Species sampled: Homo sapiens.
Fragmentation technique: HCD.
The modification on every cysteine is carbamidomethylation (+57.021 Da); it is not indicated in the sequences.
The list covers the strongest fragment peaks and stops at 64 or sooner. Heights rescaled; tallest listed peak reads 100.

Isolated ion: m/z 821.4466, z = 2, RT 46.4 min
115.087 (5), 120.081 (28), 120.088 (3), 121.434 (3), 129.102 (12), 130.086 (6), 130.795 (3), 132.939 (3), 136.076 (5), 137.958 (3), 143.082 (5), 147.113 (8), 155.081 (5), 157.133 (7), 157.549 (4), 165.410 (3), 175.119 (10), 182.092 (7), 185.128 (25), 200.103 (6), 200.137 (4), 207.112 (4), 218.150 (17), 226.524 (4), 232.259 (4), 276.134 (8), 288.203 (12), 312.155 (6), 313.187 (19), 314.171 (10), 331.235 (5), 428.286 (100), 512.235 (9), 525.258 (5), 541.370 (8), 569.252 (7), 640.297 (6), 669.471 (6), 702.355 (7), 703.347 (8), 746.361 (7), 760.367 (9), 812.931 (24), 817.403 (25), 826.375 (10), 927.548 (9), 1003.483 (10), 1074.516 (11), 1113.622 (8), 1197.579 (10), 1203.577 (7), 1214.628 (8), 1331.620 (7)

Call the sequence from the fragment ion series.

Precursor m/z = 821.4466, charge = 2+, neutral mass = 1640.879 Da.

y ions: C-terminus first, starting mass water plus a proton (19.018):
y1 147.113: +128.095 = K
y2 218.150: +71.037 = A
y3 331.235: +113.085 = L/I
y4 428.286: +97.051 = P
y5 541.370: +113.084 = L/I
y6 669.471: +128.101 = K
y8 927.548: +258.077 = maybe E + E
y9 1113.622: +186.074 = W
Subtracting the last y ion from MH+: 528.26 = an unread stretch

b series, reading in from the N-terminus, initial value a proton (1.007):
b2 200.103: +199.096 = a gap, perhaps A + Q
b3 313.187: +113.084 = L/I

Joining the ladders at b 313.187 and y 1113.622: 216.08 = a gap, perhaps D + T, or E + S

That gives (199.096 Da)L(216.08 Da)W(258.077 Da)KLPLAK; these steps do not settle the rest. Any L could be I.

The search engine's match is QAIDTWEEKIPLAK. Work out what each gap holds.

- QA: calculated 199.096, observed 199.096
- DT: calculated 216.075, observed 216.08
- EE: calculated 258.085, observed 258.077
Peptide mass: 1640.877 Da (calculated).

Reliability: 99%
Annotation: y4 428.286, int. AI 185.128, p-NH3²⁺ 812.931, b3 313.187, y2 218.150, y1-H2O 129.102, b7-H2O 826.375, b10-NH3 1197.579, b5-NH3 512.235, y8 927.548, y1 147.113, y9 1113.622, y5 541.370, b2-H2O 182.092, int. AI-CO 157.133, y6 669.471, y1-NH3 130.086, b2 200.103, y3 331.235